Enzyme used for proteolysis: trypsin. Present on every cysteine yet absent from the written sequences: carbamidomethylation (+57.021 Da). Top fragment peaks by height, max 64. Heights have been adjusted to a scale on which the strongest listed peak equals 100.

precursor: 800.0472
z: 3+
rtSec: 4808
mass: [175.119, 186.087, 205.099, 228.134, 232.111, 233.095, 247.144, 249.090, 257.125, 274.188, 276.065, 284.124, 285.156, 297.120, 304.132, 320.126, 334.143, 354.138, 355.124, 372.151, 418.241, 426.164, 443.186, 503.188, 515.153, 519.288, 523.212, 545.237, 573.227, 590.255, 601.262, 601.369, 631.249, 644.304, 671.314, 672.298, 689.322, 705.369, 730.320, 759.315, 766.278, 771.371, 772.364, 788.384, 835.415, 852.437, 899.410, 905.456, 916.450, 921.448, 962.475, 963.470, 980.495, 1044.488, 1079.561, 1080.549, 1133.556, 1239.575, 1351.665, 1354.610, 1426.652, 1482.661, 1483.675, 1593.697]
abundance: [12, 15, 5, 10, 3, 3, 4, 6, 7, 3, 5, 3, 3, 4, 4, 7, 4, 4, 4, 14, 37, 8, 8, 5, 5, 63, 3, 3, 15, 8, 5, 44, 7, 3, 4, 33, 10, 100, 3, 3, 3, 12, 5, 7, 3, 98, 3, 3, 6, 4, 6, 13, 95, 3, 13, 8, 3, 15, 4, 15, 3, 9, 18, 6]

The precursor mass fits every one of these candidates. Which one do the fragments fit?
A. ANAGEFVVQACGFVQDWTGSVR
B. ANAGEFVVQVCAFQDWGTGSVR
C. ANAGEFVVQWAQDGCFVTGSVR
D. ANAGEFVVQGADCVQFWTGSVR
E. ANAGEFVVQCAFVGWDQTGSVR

Candidate D.

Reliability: confident
Peaks accounted for:
175.119: y1
274.188: y2
418.241: y4
519.288: y5
705.369: y6
852.437: y7
980.495: y8
1079.561: y9
1239.575: y10
1354.610: y11
1482.661: y13
186.087: b2
257.125: b3
443.186: b5
590.255: b6
689.322: b7
788.384: b8
916.450: b9
835.415: y7-NH3
962.475: y8-H2O
963.470: y8-NH3
1593.697: y14-NH3
297.120: b4-NH3
426.164: b5-NH3
573.227: b6-NH3
671.314: b7-H2O
672.298: b7-NH3
771.371: b8-NH3
228.134: int(VQ)
247.144: int(FV)
276.065: int(DC)
285.156: int(VQG)
372.151: int(NAGE)
503.188: int(DCVQ)